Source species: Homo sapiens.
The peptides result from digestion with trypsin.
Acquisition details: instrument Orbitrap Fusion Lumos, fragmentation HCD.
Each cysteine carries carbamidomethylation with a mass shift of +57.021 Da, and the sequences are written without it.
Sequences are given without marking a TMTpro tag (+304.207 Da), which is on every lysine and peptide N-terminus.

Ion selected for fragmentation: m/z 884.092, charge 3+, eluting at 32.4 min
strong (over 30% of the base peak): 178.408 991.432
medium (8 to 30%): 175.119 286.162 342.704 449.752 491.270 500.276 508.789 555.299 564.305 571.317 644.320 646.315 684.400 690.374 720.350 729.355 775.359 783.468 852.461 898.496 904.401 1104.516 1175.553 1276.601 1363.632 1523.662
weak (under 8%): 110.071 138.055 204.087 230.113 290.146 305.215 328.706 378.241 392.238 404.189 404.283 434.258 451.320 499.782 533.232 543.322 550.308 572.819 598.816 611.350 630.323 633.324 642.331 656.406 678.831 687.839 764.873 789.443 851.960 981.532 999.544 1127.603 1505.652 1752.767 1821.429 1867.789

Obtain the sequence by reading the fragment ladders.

Neutral precursor mass: 2649.254 Da, from m/z 884.092 at charge 3+.

Beginning at water plus a proton (19.018), read the y ions from the C-terminus:
y1 175.119: +156.101 = R
y2 290.146: +115.027 = D
y3 404.189: +114.043 = N
y4 533.232: +129.043 = E
y5 646.315: +113.083 = L/I
y6 775.359: +129.044 = E
y7 904.401: +129.042 = E
y8 991.432: +87.031 = S
y9 1104.516: +113.084 = L/I
y10 1175.553: +71.037 = A
y11 1276.601: +101.048 = T
y12 1363.632: +87.031 = S
y13 1523.662: +160.030 = C(+57.02)
y15 1752.767: +229.105 = a gap that fits Q + T (order open)
y16 1867.789: +115.022 = D
Difference between MH+ and the last y ion: 782.47 = an unassigned stretch

We read the b series from the N-terminus, starting from a proton (1.007):
b1 434.258: +433.251 = E with the terminal +304.21
b2 571.317: +137.059 = H
b3 684.400: +113.083 = L/I
b4 783.468: +99.068 = V
b5 898.496: +115.028 = D
b6 999.544: +101.048 = T
b7 1127.603: +128.059 = Q

Match: EHLVDTQCSTALSEELENDR, calculated mass 2649.251 Da. Caveat: nothing in these steps tells L from I.

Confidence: 0.99
Assignments:
  175.119 y1
  290.146 y2
  404.189 y3
  533.232 y4
  646.315 y5
  775.359 y6
  904.401 y7
  991.432 y8
  1104.516 y9
  1175.553 y10
  1276.601 y11
  1363.632 y12
  1523.662 y13
  1752.767 y15
  1867.789 y16
  434.258 b1
  571.317 b2
  286.162 b2^2
  684.400 b3
  342.704 b3^2
  783.468 b4
  392.238 b4^2
  898.496 b5
  449.752 b5^2
  999.544 b6
  500.276 b6^2
  1127.603 b7
  564.305 b7^2
  644.320 b8^2
  687.839 b9^2
  1505.652 y13-H2O
  981.532 b6-H2O
  491.270 b6-H2O^2
  555.299 b7-H2O^2
  678.831 b9-H2O^2
  729.355 b10-H2O^2
  764.873 b11-H2O^2
  543.322 a2
  656.406 a3
  230.113 int(TQ)
  110.071 immonium H
  305.215 whole tag